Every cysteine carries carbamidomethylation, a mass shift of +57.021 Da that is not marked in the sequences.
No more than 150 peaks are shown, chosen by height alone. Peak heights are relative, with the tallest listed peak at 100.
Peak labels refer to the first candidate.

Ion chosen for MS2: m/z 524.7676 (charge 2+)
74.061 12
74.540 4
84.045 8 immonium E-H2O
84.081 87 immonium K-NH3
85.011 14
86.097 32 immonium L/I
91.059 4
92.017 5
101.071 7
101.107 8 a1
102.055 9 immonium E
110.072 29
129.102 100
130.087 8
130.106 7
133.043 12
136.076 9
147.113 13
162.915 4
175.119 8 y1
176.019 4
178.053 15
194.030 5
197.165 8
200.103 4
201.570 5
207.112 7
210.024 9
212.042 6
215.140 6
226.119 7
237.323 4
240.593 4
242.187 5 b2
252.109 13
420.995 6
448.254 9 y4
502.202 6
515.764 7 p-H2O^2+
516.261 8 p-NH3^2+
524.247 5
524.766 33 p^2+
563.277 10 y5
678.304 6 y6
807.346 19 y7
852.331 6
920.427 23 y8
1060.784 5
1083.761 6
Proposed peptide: KLEDDVSSR
How sure: very high
Alternative assignments: none in contention
Theoretical neutral mass: 1047.5197 Da; Matched intensity: 43%; Bonds covered: 6 of 8; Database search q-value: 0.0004; Precursor neutral mass: 1047.521 Da; Order not shown by the fragments: V6-S8

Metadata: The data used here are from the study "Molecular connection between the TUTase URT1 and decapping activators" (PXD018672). Organism of origin: Arabidopsis thaliana. The proteins underwent trypsin digestion.